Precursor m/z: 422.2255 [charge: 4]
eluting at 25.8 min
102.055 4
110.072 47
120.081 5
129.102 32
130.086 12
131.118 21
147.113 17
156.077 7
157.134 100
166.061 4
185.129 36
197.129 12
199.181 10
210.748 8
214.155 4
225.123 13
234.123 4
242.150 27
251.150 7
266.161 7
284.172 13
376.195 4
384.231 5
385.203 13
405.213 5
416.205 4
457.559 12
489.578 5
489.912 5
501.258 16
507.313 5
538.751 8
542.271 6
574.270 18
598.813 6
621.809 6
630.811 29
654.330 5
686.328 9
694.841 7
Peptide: ALLQLAM[Oxidation]EHEIHHK, almost certain, 99%
PTMs: oxidation on M7; Elemental formula: C74H120N22O21S; Calculated monoisotopic mass: 1684.8719 Da; Precursor mass error: +0.6 ppm; Backbone bonds with an ion: 7 of 13; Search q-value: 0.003; From protein: Uncharacterized protein YjoA (yjoA, O34334); Organism: Bacillus subtilis; Measured neutral mass: 1684.873 Da; Order taken from the database: A1-L2, M7-H12
Interpreted peaks: 147.113 (y1) | 284.172 (y2) | 538.751 (y8++) | 574.270 (y9++) | 630.811 (y10++) | 694.841 (y11++) | 501.258 (y12+++) | 376.195 (y12++++) | 185.129 (b2) | 129.102 (y1-H2O) | 130.086 (y1-NH3) | 266.161 (y2-H2O) | 542.271 (y9-CH4SO++) | 598.813 (y10-CH4SO++) | 621.809 (y10-H2O++) | 686.328 (y11-NH3++) | 157.134 (a2) | 214.155 (internal-LQ-CO) | 242.150 (internal-LQ) | 251.150 (internal-IH) | 102.055 (imm(E)) | 110.072 (imm(H))

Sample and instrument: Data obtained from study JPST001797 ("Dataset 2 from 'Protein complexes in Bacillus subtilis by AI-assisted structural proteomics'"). Derived from Bacillus subtilis subsp. subtilis str. 168. Conditions of this sample: strain: 168; material: cell debris (insoluble fraction); treatment: in-cell crosslinking with DSSO; fraction: SCX 15-16. Digestion enzyme: trypsin. The measurements were made on Q Exactive HF.